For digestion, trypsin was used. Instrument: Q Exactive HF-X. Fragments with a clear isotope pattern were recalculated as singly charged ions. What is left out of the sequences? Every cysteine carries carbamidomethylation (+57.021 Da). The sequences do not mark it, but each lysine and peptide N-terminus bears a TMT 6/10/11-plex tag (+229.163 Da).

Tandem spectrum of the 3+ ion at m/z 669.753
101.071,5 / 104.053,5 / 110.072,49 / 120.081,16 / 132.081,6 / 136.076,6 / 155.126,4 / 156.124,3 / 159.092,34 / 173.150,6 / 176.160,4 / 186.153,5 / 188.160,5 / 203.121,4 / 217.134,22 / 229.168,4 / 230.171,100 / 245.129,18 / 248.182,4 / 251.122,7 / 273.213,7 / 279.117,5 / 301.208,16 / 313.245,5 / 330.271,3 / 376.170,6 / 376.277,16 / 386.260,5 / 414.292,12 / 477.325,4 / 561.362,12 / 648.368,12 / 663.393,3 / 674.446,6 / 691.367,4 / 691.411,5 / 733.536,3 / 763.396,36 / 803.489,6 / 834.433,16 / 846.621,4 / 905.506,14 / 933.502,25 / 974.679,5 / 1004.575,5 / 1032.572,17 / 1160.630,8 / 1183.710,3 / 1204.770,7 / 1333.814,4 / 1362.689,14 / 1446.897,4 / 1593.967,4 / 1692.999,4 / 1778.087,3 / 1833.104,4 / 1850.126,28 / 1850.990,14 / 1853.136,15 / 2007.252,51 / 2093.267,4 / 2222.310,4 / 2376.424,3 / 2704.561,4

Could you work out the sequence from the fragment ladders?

Neutral precursor mass: 2006.237 Da, from m/z 669.753 at charge 3+.

From the C-terminus, the y series, with water plus one proton (19.018) as its origin:
y1 376.277: +357.259 = K(+229.16)
y2 733.536: +357.259 = K(+229.16)
y3 846.621: +113.085 = L/I
y4 974.679: +128.058 = Q
y6 1204.770: +230.091 = tentatively E + T, or M + V, order unknown
y7 1333.814: +129.044 = E
y8 1446.897: +113.083 = L/I
y9 1593.967: +147.070 = F
From the end of the y ladder to the whole peptide (MH+): 413.28 = tentatively A + L/I, after taking off the terminal +229.16, order unknown

The b ions, taken from the N-terminus, build up from a proton (1.007):
b1 301.208: +300.201 = A with the terminal +229.16
b2 414.292: +113.084 = L/I
b3 561.362: +147.070 = F
b4 674.446: +113.084 = L/I
b5 803.489: +129.043 = E

Sequence with mass gaps: ALFLE<230.091>QLKK. Any L could be I.

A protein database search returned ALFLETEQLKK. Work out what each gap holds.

230.091: TE, 230.090 by calculation
Calculated mass 2006.238 Da; observed 2006.237 Da.

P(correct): 0.99
Peaks accounted for:
* 101.071 = imm(Q)
* 120.081 = imm(F)
* 230.171 = intact tag
* 273.213 = a1
* 301.208 = b1
* 376.277 = y1
* 414.292 = b2
* 561.362 = b3
* 674.446 = b4
* 733.536 = y2
* 803.489 = b5
* 846.621 = y3
* 974.679 = y4
* 1204.770 = y6
* 1333.814 = y7
* 1446.897 = y8
* 1593.967 = y9
* 2007.252 = precursor